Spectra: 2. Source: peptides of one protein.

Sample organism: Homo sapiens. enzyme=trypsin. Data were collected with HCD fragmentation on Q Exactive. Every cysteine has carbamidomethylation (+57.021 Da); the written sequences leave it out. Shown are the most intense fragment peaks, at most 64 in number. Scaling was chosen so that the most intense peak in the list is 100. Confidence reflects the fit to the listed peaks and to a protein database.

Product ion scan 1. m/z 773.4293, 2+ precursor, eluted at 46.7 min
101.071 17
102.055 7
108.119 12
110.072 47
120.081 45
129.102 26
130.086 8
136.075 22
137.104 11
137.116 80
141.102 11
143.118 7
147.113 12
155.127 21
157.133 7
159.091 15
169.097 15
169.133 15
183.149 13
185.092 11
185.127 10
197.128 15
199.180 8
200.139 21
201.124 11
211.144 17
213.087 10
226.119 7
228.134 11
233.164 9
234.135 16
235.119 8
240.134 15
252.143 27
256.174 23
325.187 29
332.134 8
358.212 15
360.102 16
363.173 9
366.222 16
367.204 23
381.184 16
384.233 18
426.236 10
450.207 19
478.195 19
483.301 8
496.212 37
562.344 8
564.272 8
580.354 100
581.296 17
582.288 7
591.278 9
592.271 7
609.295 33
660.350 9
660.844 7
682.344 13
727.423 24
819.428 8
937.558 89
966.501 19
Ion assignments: 155.13 -> y1, 256.17 -> y2, 384.23 -> y3, 483.30 -> y4, 580.35 -> y5, 727.42 -> y6, 937.56 -> y8, 252.14 -> b2, 381.18 -> b3, 496.21 -> b4, 609.30 -> b5, 819.43 -> b7, 966.50 -> b8, 137.12 -> y1-H2O, 366.22 -> y3-H2O, 367.20 -> y3-NH3, 562.34 -> y5-H2O, 234.14 -> b2-H2O, 235.12 -> b2-NH3, 363.17 -> b3-H2O, 592.27 -> b5-NH3, 169.13 -> int PV-CO, 183.15 -> int IP-CO, 197.13 -> int PV, 200.14 -> int VQ-CO, 211.14 -> int IP, 228.13 -> int VQ, 325.19 -> int PVQ, 358.21 -> int PLF, 360.10 -> int DED, 426.24 -> int PVQT, 101.07 -> immonium Q, 102.06 -> immonium E, 120.08 -> immonium F
Sequence: K(+8)DEDIPLFPVQTK(+8)
How sure: confident, 99%

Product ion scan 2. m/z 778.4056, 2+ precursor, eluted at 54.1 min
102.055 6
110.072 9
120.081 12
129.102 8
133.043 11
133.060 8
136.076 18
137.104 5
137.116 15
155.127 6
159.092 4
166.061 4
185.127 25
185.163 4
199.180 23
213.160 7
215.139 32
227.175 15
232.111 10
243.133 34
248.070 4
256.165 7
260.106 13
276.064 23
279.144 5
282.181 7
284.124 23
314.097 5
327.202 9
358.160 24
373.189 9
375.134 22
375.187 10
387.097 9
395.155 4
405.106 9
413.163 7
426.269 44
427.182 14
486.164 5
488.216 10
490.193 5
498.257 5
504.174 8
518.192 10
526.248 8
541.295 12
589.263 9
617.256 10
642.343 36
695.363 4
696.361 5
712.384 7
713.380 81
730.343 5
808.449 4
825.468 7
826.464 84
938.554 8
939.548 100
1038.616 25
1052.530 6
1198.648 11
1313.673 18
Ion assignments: 185.13 -> y1, 256.17 -> y2, 327.20 -> y3, 426.27 -> y4, 541.30 -> y5, 642.34 -> y6, 713.38 -> y7, 826.46 -> y8, 939.55 -> y9, 1038.62 -> y10, 1198.65 -> y11, 1313.67 -> y12, 243.13 -> b2, 358.16 -> b3, 518.19 -> b4, 617.26 -> b5, 730.34 -> b6, 695.36 -> y7-H2O, 808.45 -> y8-H2O, 215.14 -> a2, 490.19 -> a4, 589.26 -> a5, 185.16 -> int VL-CO, 199.18 -> int LL-CO, 213.16 -> int VL, 227.18 -> int LL, 232.11 -> int CV-CO, 248.07 -> int DC-CO, 260.11 -> int CV, 276.06 -> int DC, 373.19 -> int CVL, 375.13 -> int DCV, 387.10 -> int EDC-H2O, 405.11 -> int EDC, 488.22 -> int DCVL, 504.17 -> int EDCV, 102.06 -> immonium E, 133.04 -> immonium C(cam)
Sequence: LEDCVLLATDVAAR(+10)
How sure: confident, 99%

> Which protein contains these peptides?
ATP-dependent RNA helicase DDX24 (DDX24, Q9GZR7).

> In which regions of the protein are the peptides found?
LEDCVLLATDVAAR (636-649), KDEDIPLFPVQTK (708-720).

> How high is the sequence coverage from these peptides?
3% of the sequence (27 out of 859 residues).